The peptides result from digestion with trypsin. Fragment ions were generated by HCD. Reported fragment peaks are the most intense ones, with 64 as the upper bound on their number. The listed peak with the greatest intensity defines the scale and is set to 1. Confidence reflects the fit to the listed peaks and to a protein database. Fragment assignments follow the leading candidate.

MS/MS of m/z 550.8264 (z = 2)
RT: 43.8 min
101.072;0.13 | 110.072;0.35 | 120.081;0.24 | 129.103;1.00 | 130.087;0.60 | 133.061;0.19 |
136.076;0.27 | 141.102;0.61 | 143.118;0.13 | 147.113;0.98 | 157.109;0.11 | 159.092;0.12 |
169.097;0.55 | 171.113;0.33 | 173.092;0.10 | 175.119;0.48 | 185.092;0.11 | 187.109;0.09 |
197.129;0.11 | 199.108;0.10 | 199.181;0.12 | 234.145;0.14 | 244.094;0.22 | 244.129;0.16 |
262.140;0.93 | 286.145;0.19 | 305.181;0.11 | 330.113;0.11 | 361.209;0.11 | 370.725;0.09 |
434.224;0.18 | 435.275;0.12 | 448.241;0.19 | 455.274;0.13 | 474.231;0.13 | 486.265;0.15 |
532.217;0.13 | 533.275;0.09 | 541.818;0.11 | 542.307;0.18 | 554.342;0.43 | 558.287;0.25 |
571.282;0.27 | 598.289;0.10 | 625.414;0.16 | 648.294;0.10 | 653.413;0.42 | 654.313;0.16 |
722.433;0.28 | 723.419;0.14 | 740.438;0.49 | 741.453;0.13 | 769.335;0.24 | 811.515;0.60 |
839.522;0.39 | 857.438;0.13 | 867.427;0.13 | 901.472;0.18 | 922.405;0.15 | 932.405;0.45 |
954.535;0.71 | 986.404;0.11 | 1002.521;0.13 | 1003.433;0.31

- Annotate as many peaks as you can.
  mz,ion
147.113,y1 +K
262.140,y2 +D
361.209,y3 +V
448.241,y4 +S
455.274,b4
554.342,b5 +V
653.413,b6 +V
740.438,b7 +S
370.725,b7++
839.522,b8 +V
954.535,b9 +D
129.103,y1-H2O
130.087,y1-NH3
244.129,y2-H2O
741.453,y7-H2O
722.433,b7-H2O
723.419,b7-NH3
625.414,a6
811.515,a8
541.818,p-H2O++
542.307,p-NH3++
101.072,immonium Q

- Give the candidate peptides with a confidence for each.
  RQGLVVSVDK
Confidence: 0.99

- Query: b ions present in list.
  b4, b5, b6, b7, b8 and b9.

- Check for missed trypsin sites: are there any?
  1 missed, following R1.

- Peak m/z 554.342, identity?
  It is b5 at m/z 554.342: the first 5 residues (RQGLV), charge 1+.

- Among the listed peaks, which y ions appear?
  y1, y2, y3 and y4.